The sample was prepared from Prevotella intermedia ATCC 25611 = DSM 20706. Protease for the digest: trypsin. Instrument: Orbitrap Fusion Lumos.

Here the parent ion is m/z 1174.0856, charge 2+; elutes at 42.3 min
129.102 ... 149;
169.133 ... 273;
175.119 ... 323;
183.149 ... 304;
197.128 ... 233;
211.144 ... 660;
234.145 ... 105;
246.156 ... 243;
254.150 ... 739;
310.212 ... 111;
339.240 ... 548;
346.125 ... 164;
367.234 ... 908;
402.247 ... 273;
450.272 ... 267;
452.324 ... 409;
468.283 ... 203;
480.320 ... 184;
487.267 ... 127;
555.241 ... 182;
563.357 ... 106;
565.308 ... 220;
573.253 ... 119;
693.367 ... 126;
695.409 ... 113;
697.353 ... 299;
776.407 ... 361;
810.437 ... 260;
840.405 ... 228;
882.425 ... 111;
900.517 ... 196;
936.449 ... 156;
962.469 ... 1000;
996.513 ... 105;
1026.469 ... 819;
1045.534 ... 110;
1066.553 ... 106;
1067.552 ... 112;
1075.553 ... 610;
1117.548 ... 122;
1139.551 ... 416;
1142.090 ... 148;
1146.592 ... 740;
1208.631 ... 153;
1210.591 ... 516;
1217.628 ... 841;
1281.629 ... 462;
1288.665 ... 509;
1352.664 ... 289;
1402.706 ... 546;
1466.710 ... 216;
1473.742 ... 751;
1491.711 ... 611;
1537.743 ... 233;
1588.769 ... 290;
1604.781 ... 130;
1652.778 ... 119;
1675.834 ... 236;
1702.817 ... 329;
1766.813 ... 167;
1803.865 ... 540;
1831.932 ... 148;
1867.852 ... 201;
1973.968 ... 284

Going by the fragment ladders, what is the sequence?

The precursor, m/z 1174.0856 with charge state 2+, has neutral mass 2346.157 Da.

From the C-terminus, the y series, with water plus one proton (19.018) as its origin:
y1 175.119: +156.101 = R
y2 246.156: +71.037 = A
y(n) 402.247: +156.091 = tentatively R, or G + V, order unknown
y(n) 565.308: +163.061 = Y
y(n) 693.367: +128.059 = Q
y(n) 840.405: +147.038 = M(+15.99)
y(n) 1026.469: +186.064 = tentatively W, or A + D, or E + G, order unknown
y(n) 1139.551: +113.082 = L/I
y(n) 1210.591: +71.040 = A
y(n) 1281.629: +71.038 = A
y(n) 1352.664: +71.035 = A
y(n) 1466.710: +114.046 = N
y(n) 1537.743: +71.033 = A
y(n) 1652.778: +115.035 = D
y(n) 1766.813: +114.035 = N
y(n) 1867.852: +101.039 = T
Step from the final y ion to the whole peptide (MH+): 479.31 = a stretch that the mass alone does not identify

b series, reading in from the N-terminus, initial value a proton (1.007):
b2 211.144: +210.137 = tentatively L/I + P, order unknown
b3 310.212: +99.068 = V
b4 367.234: +57.022 = G
b5 480.320: +113.086 = L/I
b7 695.409: +215.089 = tentatively N + T, or Q + S, order unknown
b8 810.437: +115.028 = D
b(n) 1066.553: +256.116 = possibly Q + Q
b(n) 1208.631: +142.078 = possibly A + A

Sequence with mass gaps: (210.137 Da)VGLTNDANAAAL(186.064 Da)M[+15.9949]QY(156.091 Da)AR. Read L as L or I.

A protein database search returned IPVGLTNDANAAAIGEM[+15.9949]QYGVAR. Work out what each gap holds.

IP weighs 210.137, for the gap of 210.137.
GE weighs 186.064, for the gap of 186.064.
GV weighs 156.090, for the gap of 156.091.
The peptide's calculated mass is 2346.164 Da.

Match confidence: 99%
Labelled peaks: 962.469 -> y9-CH4SO | 367.234 -> b4 | 1217.628 -> y12-CH4SO | 1026.469 -> y9 | 1473.742 -> y15-CH4SO | 1146.592 -> y11-CH4SO | 254.150 -> int. PVG | 211.144 -> b2 | 1075.553 -> y10-CH4SO | 339.240 -> a4 | 1402.706 -> y14-CH4SO | 1803.865 -> y18-CH4SO | 1210.591 -> y11 | 1288.665 -> y13-CH4SO | 1281.629 -> y12 | 1139.551 -> y10 | 452.324 -> a5 | 776.407 -> y7-CH4SO | 1702.817 -> y17-CH4SO | 175.119 -> y1 | 183.149 -> a2 | 1588.769 -> y16-CH4SO | 1352.664 -> y13 | 1973.968 -> y20-CH4SO | 402.247 -> y4 | 810.437 -> b8 | 246.156 -> y2 | 1537.743 -> y15 | 840.405 -> y7 | 565.308 -> y5 | 1466.710 -> y14 | 468.283 -> int. PVGLT | 1867.852 -> y18 | 480.320 -> b5 | 1766.813 -> y17 | 1208.631 -> b13 | 1142.090 -> parent-CH4SO²⁺ | 693.367 -> y6 | 1117.548 -> y22²⁺ | 1652.778 -> y16 | 695.409 -> b7 | 1067.552 -> b11+i | 310.212 -> b3 | 1066.553 -> b11 | 563.357 -> b6-H2O